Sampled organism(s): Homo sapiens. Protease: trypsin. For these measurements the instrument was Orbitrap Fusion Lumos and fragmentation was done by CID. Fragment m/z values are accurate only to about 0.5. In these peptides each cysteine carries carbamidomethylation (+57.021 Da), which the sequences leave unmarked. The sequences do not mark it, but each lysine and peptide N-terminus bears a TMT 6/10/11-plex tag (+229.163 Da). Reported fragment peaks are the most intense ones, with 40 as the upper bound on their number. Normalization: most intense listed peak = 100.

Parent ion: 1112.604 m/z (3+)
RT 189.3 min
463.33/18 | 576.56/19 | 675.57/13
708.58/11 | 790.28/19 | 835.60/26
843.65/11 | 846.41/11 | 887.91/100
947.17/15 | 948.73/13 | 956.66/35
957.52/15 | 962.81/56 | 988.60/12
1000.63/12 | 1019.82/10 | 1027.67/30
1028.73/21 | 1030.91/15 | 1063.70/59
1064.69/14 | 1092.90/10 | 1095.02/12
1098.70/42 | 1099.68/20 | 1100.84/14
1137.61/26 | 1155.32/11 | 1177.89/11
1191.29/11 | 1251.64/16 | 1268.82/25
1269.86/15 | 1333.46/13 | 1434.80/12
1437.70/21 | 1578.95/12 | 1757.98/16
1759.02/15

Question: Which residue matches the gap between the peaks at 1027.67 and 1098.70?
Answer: The gap is 71.03, which matches alanine (A), residue mass 71.04.

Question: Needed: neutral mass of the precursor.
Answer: A neutral mass of 3334.790 Da follows from (m/z − 1.00728) × 3.

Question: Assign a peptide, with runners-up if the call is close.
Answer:
  NLVSEAIAAGIFNDLGSGSNIDLCVISK, near certain

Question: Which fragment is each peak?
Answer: {"y2 +SK": 463.33, "y3 +I": 576.56, "y4 +V": 675.57, "y5 +C": 835.60, "y6 +L": 948.73, "y7 +D": 1063.70, "y11": 1434.80, "y13 +GS": 1578.95, "y13(2+)": 790.28, "y14(2+) +L": 846.41, "y20(2+)": 1155.32, "b6": 843.65, "b7 +I": 956.66, "b8 +A": 1027.67, "b9 +A": 1098.70, "b11 +GI": 1268.82, "b12(2+) +F": 708.58, "b15 +NDL": 1757.98, "b26(2+)": 1437.70, "b23(2+) or b11-NH3": 1251.64, "b7+i": 957.52, "b8+i": 1028.73, "y7+i": 1064.69, "b9+i": 1099.68, "b11+i": 1269.86, "b15+i": 1759.02}